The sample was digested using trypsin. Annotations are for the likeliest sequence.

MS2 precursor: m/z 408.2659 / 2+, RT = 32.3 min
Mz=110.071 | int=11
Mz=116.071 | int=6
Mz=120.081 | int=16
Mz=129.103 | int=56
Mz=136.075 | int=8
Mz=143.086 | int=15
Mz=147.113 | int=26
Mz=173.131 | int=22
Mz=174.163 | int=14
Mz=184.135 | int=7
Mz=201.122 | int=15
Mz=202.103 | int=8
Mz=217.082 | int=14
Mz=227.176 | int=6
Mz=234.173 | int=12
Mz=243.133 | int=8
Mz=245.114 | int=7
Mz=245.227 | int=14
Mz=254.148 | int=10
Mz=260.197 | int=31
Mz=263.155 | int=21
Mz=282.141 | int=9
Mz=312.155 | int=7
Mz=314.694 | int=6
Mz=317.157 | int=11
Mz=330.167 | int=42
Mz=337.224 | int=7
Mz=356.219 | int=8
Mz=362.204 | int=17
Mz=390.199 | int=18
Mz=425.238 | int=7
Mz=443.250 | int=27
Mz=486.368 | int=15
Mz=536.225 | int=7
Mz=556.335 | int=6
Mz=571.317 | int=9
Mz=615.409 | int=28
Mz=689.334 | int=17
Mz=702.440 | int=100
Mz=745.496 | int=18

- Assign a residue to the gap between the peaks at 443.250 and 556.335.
  The interval measures 113.085 and matches leucine or isoleucine (L/I), residue mass 113.084.

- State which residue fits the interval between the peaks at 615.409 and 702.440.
  The separation is 87.031, consistent with serine (S) at residue mass 87.032.

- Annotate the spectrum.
  147.11 -> y1; 260.20 -> y2; 486.37 -> y4; 615.41 -> y5; 702.44 -> y6; 201.12 -> b2; 330.17 -> b3; 443.25 -> b4; 556.34 -> b5; 129.10 -> y1-H2O; 312.16 -> b3-H2O; 425.24 -> b4-H2O; 173.13 -> a2; 217.08 -> int(SE); 227.18 -> int(LL); 243.13 -> int(EL); 356.22 -> int(ELL)

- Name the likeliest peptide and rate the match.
  LSELLLK (95%)

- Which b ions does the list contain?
  b2, b3, b4 and b5.

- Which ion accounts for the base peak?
  That peak, m/z 702.440, is y6: the last 6 residues (SELLLK), charge 1+.

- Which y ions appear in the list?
  y1, y2, y4, y5 and y6.

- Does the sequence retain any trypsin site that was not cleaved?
  Zero.